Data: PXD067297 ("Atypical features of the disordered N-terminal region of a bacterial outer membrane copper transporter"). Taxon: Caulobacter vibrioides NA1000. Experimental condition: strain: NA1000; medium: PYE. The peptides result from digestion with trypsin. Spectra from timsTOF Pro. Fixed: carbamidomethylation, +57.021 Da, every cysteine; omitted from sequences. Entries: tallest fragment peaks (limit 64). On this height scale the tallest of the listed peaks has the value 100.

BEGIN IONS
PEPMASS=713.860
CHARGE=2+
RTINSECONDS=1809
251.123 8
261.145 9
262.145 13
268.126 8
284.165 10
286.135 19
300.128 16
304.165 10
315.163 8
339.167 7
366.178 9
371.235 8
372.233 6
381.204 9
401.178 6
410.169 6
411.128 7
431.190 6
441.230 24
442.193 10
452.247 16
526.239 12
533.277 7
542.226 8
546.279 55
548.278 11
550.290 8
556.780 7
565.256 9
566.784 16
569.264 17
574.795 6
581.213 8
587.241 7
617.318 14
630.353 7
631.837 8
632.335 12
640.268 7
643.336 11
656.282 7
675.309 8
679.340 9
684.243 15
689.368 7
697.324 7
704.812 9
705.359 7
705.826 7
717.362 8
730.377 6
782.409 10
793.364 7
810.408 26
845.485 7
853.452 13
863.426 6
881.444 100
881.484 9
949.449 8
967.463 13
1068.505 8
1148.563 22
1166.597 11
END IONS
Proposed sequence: APSQGGAGALAPSTLE
Chance of being right: 90%
Not ruled out: none
Elemental formula: C60H99N17O23
Backbone bonds with an ion: 5 of 15
Species: Caulobacter vibrioides
Cleavage: one end was not made by the enzyme
Peak annotations: y2 = 261.145 | y5 = 546.279 | y6 = 617.318 | b7 = 569.264 | b9 = 697.324 | b10 = 810.408 | b11 = 881.444 | b14 = 1166.597 | b4-H2O = 366.178 | b11-H2O = 863.426 | b14-H2O = 1148.563 | a11 = 853.452 | prec-NH3^2+ = 705.359